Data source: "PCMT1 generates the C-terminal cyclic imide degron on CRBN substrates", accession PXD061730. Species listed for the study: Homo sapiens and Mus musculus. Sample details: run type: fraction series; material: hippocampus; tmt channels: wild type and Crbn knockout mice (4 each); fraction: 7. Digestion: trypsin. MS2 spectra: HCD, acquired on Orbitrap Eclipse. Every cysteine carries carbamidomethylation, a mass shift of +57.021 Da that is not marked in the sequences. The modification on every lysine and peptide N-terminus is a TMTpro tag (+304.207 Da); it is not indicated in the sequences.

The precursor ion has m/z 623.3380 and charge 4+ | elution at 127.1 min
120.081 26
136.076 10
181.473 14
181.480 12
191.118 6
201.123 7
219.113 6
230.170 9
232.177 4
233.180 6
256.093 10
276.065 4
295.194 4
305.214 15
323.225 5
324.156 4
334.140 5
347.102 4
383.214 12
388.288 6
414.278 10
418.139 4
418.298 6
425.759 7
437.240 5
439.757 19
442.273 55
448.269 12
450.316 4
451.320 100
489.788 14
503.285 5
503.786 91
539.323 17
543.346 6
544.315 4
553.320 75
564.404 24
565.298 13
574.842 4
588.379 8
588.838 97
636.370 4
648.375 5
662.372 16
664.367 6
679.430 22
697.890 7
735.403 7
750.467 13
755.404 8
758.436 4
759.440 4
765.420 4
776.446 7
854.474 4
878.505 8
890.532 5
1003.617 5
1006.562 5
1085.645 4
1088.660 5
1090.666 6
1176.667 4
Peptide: HPPELQVAFADCAADIK, 99%
Chemical formula: C99[13C]14H178N24[15N]4O32S | Error: -0.2 ppm | Intensity explained: 76% | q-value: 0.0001 | Measured neutral mass: 2489.323 Da | Order taken from the database: P3-E4, C12-A13
Fragment ions: 120.081 = immonium F | 191.118 = int AF-CO | 219.113 = int AF | 276.065 = int DC | 305.214 = tag ion | 324.156 = int PPE | 334.140 = int FAD | 347.102 = int ADC | 383.214 = b4^2+ | 414.278 = a1 | 418.139 = int ADCA | 437.240 = int PPEL | 439.757 = b5^2+ | 442.273 = b1 | 451.320 = y1 | 503.786 = b6^2+ | 539.323 = b2 | 544.315 = b7-H2O^2+ | 553.320 = b7^2+ | 564.404 = y2 | 565.298 = int PPELQ | 588.838 = b8^2+ | 662.372 = b9^2+ | 664.367 = int PPELQV | 679.430 = y3 | 697.890 = b10^2+ | 750.467 = y4 | 755.404 = b11^2+ | 765.420 = b4 | 878.505 = b5 | 1006.562 = b6 | 1176.667 = b8